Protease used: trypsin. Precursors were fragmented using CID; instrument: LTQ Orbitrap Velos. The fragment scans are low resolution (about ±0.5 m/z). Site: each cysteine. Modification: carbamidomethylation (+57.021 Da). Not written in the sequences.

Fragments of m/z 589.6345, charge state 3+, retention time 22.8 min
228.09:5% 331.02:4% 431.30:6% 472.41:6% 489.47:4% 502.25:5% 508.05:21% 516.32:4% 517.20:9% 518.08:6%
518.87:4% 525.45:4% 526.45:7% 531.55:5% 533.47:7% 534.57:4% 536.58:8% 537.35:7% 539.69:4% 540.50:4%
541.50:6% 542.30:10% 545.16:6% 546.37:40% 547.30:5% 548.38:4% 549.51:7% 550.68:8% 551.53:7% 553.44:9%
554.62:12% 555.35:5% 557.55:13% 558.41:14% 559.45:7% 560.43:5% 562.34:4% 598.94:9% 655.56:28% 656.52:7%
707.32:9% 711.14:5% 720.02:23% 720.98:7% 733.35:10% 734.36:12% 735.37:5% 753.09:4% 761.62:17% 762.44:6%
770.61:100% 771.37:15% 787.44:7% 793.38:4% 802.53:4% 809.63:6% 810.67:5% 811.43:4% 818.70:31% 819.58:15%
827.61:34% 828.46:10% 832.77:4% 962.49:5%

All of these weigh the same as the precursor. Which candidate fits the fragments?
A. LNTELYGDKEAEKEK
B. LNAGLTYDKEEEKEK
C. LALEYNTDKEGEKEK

The peptide is LNTELYGDKEAEKEK (A). Matched fragment ions of the b and y series: 13 for A, 10 for B and 5 for C.

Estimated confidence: 99%
Peak identities: 770.61 y13(2+) | 827.61 y14(2+) | 655.56 y11(2+) | 720.02 y12(2+) | 761.62 y13-H2O(2+) | 734.36 b6 | 733.35 y6 | 553.44 b5-H2O | 517.20 y9(2+) | 598.94 y10(2+) | 228.09 b2 | 735.37 b6 isotope